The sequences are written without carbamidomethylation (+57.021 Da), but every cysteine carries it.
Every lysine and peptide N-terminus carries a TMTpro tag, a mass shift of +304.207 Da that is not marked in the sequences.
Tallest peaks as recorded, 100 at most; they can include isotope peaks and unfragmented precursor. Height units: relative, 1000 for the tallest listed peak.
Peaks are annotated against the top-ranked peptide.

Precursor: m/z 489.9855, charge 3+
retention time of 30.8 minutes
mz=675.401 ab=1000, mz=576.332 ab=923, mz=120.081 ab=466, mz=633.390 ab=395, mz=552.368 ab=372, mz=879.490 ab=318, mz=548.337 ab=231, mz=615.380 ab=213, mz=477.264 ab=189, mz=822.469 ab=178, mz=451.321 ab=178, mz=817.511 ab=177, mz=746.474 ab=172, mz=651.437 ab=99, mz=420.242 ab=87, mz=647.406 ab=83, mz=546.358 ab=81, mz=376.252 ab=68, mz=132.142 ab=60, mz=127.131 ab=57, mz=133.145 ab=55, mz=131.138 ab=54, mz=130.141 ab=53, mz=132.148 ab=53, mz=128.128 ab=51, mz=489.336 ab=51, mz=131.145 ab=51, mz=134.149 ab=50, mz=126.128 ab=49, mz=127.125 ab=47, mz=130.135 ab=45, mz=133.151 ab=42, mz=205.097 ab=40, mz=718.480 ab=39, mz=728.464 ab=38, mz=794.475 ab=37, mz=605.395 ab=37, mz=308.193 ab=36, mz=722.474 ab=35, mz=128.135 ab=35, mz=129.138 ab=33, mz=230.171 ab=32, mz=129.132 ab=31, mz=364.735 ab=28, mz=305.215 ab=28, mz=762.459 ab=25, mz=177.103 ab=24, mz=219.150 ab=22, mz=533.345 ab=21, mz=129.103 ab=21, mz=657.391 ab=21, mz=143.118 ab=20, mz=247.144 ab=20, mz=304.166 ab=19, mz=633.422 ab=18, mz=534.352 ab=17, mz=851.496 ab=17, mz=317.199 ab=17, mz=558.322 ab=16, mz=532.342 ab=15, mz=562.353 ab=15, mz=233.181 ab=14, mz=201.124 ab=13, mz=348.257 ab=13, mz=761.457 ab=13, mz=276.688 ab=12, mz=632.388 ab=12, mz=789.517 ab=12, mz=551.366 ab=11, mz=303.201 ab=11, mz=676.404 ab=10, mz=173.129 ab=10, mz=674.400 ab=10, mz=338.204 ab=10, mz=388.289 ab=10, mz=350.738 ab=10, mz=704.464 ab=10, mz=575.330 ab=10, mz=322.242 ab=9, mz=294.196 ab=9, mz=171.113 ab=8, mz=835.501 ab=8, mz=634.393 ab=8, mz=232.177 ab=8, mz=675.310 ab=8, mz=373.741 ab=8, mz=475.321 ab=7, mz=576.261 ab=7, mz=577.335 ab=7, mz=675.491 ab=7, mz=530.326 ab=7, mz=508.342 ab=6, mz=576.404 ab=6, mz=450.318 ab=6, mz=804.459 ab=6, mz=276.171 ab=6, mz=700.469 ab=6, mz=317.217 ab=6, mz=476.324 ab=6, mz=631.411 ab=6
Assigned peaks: [(451.321, "y1+ +K"), (552.368, "y2+ +T"), (276.688, "y2++"), (651.437, "y3+ +V"), (722.474, "y4+ +A"), (376.252, "b1+ +A"), (546.358, "b3+ +LG"), (633.390, "b4+ +S"), (746.474, "b5+ +L"), (817.511, "b6+ +A"), (633.422, "y3-H2O+"), (317.217, "y3-H2O++"), (704.464, "y4-H2O+"), (615.380, "b4-H2O+"), (728.464, "b5-H2O+"), (348.257, "a1+"), (605.395, "a4+"), (718.480, "a5+"), (789.517, "a6+"), (305.215, "cleaved tag"), (126.128, "reporter ion"), (127.125, "reporter ion"), (127.131, "reporter ion"), (128.128, "reporter ion"), (128.135, "reporter ion"), (129.132, "reporter ion"), (129.138, "reporter ion"), (130.135, "reporter ion"), (130.141, "reporter ion"), (131.138, "reporter ion"), (131.145, "reporter ion"), (132.142, "reporter ion"), (132.148, "reporter ion"), (133.145, "reporter ion"), (133.151, "reporter ion"), (134.149, "reporter ion"), (634.393, "b4+ 13C")]
ID: ALGSLAVTK - 99%
Calculated monoisotopic mass: 1466.9318 Da; Mass error: +2.0 ppm; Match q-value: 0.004; Neutral mass: 1466.935 Da; Residues the ladder does not order: L2-G3

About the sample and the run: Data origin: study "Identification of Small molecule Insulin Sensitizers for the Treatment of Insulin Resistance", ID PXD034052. Sample origin: Mus musculus. Conditions of this sample: multiplex: pooled TMTpro-16plex channels of mixed experimental conditions. The protein sample was treated with trypsin for digestion. Recorded with HCD fragmentation (instrument: Orbitrap Eclipse).